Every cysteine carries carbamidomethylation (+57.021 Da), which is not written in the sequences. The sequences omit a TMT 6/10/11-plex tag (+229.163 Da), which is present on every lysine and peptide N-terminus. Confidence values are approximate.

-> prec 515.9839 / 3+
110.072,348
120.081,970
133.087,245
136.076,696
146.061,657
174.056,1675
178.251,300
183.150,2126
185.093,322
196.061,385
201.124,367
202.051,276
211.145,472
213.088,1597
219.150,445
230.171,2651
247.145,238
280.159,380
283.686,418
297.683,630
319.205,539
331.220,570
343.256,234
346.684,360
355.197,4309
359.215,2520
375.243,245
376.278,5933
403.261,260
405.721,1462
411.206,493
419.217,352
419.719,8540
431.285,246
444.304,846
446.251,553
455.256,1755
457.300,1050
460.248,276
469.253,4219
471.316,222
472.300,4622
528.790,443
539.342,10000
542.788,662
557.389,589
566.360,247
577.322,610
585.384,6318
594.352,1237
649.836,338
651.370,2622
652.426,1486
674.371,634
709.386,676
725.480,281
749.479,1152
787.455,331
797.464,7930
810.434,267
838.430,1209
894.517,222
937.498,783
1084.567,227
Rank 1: EILPDPIYK
Posterior probability: 0.99
Other contenders: none close
PTMs: only the fixed ones | Elemental formula: C68[13C]8H122N12[15N]2O19 | Theoretical neutral mass: 1544.9220 Da | Bonds covered: 7 of 8 | From protein: Small ribosomal subunit protein uS7 (rpsG, B8G1W2)
Peak annotations:
m/z 136.076: immonium Y
m/z 183.150: int LP-CO
m/z 185.093: int PD-CO
m/z 211.145: int LP
m/z 213.088: int PD
m/z 230.171: cleaved tag
m/z 331.220: a1
m/z 359.215: b1
m/z 375.243: y4++
m/z 376.278: y1
m/z 444.304: a2
m/z 472.300: b2
m/z 539.342: y2
m/z 557.389: a3
m/z 585.384: b3
m/z 652.426: y3
m/z 749.479: y4
m/z 797.464: b5
m/z 894.517: b6

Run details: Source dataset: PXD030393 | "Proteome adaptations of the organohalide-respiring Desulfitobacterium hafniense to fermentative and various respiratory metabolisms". Derived from Desulfitobacterium hafniense DCB-2. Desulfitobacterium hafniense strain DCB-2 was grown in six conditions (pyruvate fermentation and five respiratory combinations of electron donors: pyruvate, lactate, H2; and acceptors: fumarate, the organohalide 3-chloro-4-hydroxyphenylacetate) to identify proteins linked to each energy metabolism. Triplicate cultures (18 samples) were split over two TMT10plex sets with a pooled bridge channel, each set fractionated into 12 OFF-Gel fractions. Recorded for this sample: strain: DCB-2; material: cells; extract: OFF-Gel peptide fraction; fraction: 02. Proteolysis was carried out with trypsin. Instrument: Orbitrap Fusion Lumos (fragmentation by HCD).